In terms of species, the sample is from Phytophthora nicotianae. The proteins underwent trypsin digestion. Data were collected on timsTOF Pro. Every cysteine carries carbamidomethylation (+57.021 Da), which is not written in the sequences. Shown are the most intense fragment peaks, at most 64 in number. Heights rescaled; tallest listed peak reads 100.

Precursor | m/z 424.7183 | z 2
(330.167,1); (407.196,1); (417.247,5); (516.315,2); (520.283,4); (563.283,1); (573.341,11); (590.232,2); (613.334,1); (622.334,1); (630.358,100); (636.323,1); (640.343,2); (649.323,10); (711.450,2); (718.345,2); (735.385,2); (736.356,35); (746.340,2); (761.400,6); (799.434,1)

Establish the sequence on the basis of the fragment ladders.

The precursor's neutral mass is 847.422 Da, given m/z 424.7183 and charge 2+.

The y ions, taken from the C-terminus, build up from water plus a proton (19.018):
y(n) 417.247: +398.229 = a gap that this step does not resolve
y(n) 516.315: +99.068 = V
y(n) 573.341: +57.026 = G
y(n) 630.358: +57.017 = G
y(n) 761.400: +131.042 = M
What is left from the last y ion to MH+: 87.03 = S

These steps get as far as SMGGV[398.229], leaving the gaps open.

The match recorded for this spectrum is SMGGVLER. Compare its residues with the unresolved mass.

LER accounts for the 398.229 gap (calc. 398.228).
The whole peptide comes to 847.422 Da, against 847.422 measured.

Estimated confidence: 99%
Fragment annotation: y3 = 417.25, y4 = 516.32, y5 = 573.34, y6-17 = 613.33, y6 = 630.36, y7 = 761.40
Further peaks fit a co-eluting peptide: LSELMEK (2+, m/z 425.22): b3 = 330.17, y3 = 407.20, y4 = 520.28, y5 = 649.32, y6 = 736.36